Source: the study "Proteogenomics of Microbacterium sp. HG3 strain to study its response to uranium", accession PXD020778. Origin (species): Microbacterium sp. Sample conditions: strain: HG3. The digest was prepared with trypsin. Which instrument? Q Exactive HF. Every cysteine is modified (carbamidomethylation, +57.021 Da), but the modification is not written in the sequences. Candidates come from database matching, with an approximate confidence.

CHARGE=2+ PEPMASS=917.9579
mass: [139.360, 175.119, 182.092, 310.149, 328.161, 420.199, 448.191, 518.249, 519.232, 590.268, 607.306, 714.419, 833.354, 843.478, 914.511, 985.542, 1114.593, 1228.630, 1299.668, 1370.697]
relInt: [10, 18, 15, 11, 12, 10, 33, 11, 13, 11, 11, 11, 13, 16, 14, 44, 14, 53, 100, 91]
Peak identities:
ion	m/z
y1 +R	175.119
y8	714.419
y9 +E	843.478
y10 +A	914.511
y11 +A	985.542
y12 +E	1114.593
y13 +N	1228.630
y14 +A	1299.668
y15 +A	1370.697
b3 +QAQ	328.161
b6 +HAA	607.306
b2-H2O	182.092
b3-H2O	310.149
b4-NH3	448.191
b5-H2O	518.249
b5-NH3	519.232
b6-NH3	590.268
b8-NH3	833.354
Proposed sequence: QAQHAANEAAEAAAAALAR
Posterior probability: 99%
Calculated monoisotopic mass: 1833.9082 Da
Precursor mass error: -3.8 ppm
Cleavages seen: 10 of 18
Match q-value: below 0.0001
Protein: Serine--tRNA ligase (serS, A0A4Y4B7L3)
Neutral mass: 1833.901 Da
Stretches of unproven order: Q1-Q3, A12-A18